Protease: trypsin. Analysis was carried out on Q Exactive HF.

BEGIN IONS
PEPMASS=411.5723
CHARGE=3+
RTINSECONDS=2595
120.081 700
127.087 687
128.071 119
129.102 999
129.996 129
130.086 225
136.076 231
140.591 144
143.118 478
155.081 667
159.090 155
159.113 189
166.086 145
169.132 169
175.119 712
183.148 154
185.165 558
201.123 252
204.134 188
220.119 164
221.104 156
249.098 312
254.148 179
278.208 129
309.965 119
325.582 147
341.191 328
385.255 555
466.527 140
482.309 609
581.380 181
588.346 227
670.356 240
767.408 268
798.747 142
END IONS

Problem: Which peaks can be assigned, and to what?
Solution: 204.134 (y2 +GK), 341.191 (y3 +H), 670.356 (y6 +SLE), 767.408 (y7 +P), 588.346 (y11++), 155.081 (b2 +GP), 254.148 (b3 +V), 129.102 (y1-H2O), 130.086 (y1-NH3), 127.087 (a2)

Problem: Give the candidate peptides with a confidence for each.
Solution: GPVIVPSLEHGK [99%]

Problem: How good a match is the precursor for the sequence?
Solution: The calculated value is m/z 411.5714, and the resulting error is +2.1 ppm.

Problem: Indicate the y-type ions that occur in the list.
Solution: y2, y3, y6, y7 and y11.

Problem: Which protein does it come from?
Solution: WW domain-containing protein (Aud_004849, A0A8E0V1C1, Aspergillus udagawae), residues 1201 to 1212; it is shared, with other genes numbering 7.

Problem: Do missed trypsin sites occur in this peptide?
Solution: No.